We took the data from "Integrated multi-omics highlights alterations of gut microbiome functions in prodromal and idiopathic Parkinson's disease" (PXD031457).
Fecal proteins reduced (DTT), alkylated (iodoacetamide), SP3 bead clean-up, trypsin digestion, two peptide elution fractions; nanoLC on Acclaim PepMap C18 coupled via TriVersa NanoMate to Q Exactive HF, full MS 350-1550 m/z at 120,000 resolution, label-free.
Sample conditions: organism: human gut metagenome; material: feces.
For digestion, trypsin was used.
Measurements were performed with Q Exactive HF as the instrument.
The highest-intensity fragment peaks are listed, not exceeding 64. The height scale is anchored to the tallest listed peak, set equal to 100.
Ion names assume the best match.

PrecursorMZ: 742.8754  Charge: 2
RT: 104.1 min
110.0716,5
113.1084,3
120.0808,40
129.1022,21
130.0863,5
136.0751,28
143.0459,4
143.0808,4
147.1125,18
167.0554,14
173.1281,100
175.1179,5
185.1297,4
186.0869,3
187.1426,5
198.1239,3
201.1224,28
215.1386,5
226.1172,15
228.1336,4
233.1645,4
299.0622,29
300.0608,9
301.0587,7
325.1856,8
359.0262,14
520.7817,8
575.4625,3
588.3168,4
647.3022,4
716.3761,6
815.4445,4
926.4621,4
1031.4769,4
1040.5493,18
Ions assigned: y1 +K (147.1125) | y4 +FFF (588.3168) | y5 +Q (716.3761) | y6 +V (815.4445) | y8 +PQ (1040.5493) | y8++ (520.7817) | b2 +SL (201.1224) | y1-H2O (129.1022) | y1-NH3 (130.0863) | a2 (173.1281) | int PQ-CO (198.1239) | int PQ (226.1172) | int QV (228.1336) | int PQV (325.1856) | F immonium (120.0808)
Suggested sequence: SLEDPQVQFFFK
How sure: favoured, 75%
Alternative assignments: SIEDPQVQFFFK - outside chance, 25%
Mass alone cannot separate the I and L versions.